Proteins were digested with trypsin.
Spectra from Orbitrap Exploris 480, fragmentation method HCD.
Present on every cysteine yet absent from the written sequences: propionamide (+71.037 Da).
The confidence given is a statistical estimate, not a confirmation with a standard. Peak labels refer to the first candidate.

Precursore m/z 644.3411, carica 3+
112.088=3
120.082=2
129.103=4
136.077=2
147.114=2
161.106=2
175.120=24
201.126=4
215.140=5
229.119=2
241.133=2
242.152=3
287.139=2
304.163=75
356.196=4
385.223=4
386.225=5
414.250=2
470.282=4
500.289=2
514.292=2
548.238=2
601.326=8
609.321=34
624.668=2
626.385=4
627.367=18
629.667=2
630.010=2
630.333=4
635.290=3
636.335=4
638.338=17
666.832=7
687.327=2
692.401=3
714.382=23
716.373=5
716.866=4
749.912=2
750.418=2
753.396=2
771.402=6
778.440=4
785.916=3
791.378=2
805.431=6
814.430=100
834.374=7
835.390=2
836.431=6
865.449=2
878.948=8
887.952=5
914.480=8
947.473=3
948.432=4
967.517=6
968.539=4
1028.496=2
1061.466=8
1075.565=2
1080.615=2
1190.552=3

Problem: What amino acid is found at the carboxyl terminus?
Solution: Arginine, i.e. R.

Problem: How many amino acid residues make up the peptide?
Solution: Length: 16 residues.

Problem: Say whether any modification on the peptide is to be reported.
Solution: None.

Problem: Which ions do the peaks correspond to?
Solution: 175.120 y1+, 304.163 y2+, 548.238 y4+, 609.321 y10++, 666.832 y11++, 716.373 y12++, 601.326 y15+++, 500.289 b4+, 714.382 b6+, 771.402 b7+, 967.517 b9+, 1080.615 b10+, 692.401 b12++, 814.430 b14++, 878.948 b15++, 287.139 y2-NH3+, 834.374 y6-NH3+, 947.473 y7-NH3+, 785.916 y13-NH3++, 836.431 y14-NH3++, 753.396 b7-H2O+, 805.431 b14-H2O++, 215.140 a2+, 638.338 precursor-H2O+++, 112.088 immonium R-NH3, 120.082 immonium F

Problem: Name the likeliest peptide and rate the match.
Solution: ELTRVDGPVIFREDER
Probability correct: 0.99
Competing matches: none close